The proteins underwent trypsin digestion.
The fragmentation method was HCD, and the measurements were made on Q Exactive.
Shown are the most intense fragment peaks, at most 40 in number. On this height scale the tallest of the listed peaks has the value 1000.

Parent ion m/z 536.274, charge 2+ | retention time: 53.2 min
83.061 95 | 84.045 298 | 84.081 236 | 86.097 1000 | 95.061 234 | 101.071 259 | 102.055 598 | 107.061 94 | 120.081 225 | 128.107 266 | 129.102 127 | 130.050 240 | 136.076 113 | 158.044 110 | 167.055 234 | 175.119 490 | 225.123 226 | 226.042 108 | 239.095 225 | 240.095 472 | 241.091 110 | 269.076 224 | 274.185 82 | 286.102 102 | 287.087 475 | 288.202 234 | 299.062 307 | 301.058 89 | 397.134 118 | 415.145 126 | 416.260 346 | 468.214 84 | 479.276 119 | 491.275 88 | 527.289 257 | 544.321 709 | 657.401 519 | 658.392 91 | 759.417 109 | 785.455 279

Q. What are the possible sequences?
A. [Formyl]-EEQLQQIR [probable, 85%] or anything else [outside chance, 15%]

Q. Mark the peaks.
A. 84.045: Imm-E-H2O, 86.097: Imm-L/I, 101.071: Imm-Q, 102.055: Imm-E, 130.050: a1, 158.044: b1, 175.119: y1, 269.076: b2-H2O, 287.087: b2, 288.202: y2, 397.134: b3-H2O, 415.145: b3, 416.260: y3, 527.289: y4-NH3, 544.321: y4, 657.401: y5, 785.455: y6